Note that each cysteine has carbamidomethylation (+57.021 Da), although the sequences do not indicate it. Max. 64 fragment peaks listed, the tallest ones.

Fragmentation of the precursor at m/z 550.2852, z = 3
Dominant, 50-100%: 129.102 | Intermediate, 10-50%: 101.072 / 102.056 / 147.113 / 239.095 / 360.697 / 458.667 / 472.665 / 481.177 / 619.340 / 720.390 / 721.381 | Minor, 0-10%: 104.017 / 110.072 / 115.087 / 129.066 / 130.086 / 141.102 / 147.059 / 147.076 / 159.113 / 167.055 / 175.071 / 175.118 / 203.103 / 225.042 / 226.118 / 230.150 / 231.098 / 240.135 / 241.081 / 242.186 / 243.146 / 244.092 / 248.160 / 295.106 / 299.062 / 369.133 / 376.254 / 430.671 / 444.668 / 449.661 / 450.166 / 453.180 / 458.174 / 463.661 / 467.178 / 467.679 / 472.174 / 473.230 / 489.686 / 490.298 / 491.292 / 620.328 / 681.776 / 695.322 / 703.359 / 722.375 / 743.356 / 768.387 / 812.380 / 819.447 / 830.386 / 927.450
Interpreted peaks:
| m/z | ion |
|---|---|
| 129.102 | y1-H2O |
| 720.390 | y6 |
| 102.056 | E immonium |
| 147.113 | y1 |
| 101.072 | Q immonium |
| 360.697 | y6++ |
| 619.340 | y5 |
| 830.386 | b7 |
| 490.298 | y4 |
| 248.160 | y2 |
| 130.086 | y1-NH3 |
| 812.380 | b7-H2O |
| 819.447 | y7 |
| 743.356 | b6 |
| 695.322 | y12-H2O++ |
| 376.254 | y3 |
| 703.359 | y6-NH3 |
| 242.186 | b2 |
| 768.387 | y13++ |
| 230.150 | y2-H2O |
Possible sequences:
1) LKEEQN(deam)SVTENKTK - 55%
2) LKEEQ(deam)NSVTENKTK - 40%
Too few site-determining ions to place the modification firmly.
Protein: Uncharacterized protein C19orf18 (C19orf18, Q8NEA5)

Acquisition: The sample material stems from Homo sapiens. Proteolysis was carried out with trypsin. The spectra were recorded with HCD fragmentation.